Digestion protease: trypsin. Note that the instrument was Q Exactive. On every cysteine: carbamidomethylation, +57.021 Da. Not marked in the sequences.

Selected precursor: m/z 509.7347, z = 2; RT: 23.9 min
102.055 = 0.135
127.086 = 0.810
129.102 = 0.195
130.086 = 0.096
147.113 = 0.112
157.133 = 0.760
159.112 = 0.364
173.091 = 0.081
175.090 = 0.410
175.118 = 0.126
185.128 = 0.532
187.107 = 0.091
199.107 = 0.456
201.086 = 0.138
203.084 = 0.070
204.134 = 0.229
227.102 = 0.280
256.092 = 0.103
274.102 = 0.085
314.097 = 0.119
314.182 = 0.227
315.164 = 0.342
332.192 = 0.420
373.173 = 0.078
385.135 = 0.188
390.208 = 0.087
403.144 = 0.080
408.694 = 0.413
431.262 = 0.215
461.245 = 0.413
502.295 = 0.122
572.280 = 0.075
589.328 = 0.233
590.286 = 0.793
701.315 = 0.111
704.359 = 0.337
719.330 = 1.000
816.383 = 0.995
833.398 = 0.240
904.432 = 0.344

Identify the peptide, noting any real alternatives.
AMPEEATNR
How sure: 0.99

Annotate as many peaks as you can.
102.06 immonium E
175.09 a2
175.12 y1
203.08 b2
390.21 y3
408.69 y7^2
461.25 y4
572.28 y5-H2O
590.29 y5
701.32 y6-H2O
719.33 y6
816.38 y7
Probably co-isolated: LAEDSAVQGK/2 at m/z 509.26, with y1 147.11, b2 185.13, y2 204.13, y3 332.19, y4 431.26, y5 502.30, y6 589.33, y7 704.36, y8 833.40, y9 904.43